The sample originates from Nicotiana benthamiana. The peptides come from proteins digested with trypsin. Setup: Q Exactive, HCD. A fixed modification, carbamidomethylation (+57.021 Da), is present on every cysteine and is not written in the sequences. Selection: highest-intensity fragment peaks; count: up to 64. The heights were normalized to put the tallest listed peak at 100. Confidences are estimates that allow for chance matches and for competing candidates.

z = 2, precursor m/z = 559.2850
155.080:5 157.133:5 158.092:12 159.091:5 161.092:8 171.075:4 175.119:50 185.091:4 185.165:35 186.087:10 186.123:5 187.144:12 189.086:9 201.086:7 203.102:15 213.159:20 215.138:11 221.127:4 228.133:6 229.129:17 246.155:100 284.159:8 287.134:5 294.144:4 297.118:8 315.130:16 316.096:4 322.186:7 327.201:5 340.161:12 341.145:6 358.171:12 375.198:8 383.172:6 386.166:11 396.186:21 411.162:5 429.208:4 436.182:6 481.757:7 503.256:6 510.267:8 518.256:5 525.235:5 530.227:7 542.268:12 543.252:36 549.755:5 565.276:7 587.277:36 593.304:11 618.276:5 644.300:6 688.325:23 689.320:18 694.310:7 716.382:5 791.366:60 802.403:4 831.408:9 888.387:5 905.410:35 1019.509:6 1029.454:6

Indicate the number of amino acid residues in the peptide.
Length: 9 residues.

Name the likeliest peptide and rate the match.
1) VLNPENEFR	99%

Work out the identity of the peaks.
y6 (791.366), y1 (175.119), y7 (905.410), a2 (185.165), y6^2 (396.186), b2 (213.159), y1-17 (158.092), y5 (694.310), y4 (565.276), y2 (322.186), int. NPE (341.145), b3 (327.201), y7-17 (888.387)

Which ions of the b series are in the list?
b2 and b3.